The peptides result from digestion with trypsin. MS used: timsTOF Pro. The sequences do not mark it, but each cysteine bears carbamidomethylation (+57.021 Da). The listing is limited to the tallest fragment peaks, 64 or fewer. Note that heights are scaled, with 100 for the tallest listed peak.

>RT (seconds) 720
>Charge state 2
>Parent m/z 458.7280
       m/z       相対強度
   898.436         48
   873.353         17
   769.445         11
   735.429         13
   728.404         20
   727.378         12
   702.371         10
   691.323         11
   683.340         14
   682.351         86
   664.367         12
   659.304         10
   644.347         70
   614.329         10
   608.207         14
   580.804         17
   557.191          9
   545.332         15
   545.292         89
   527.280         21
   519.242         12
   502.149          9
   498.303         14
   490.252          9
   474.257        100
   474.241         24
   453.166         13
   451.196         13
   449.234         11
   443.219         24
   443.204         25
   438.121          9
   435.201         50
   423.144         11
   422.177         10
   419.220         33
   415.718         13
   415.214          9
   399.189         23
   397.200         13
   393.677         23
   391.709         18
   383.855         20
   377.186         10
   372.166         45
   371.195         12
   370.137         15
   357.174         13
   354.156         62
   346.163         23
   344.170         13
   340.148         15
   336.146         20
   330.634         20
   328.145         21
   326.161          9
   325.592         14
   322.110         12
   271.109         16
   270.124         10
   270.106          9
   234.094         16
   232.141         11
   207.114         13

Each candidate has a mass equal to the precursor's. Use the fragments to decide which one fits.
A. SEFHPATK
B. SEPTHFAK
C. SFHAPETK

It is C, SFHAPETK. b and y ions that find a matching peak: 1 for A, 1 for B and 6 for C.

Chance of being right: 98%
Labelled peaks: a2 at 207.114, a3 at 344.170, b3-H2O at 354.156, b3 at 372.166, internal-APET at 399.189, y7++ at 415.214, internal-HAPE at 435.201, b4 at 443.204, y4 at 474.257, y5-H2O at 527.280, y5 at 545.292, y6 at 682.351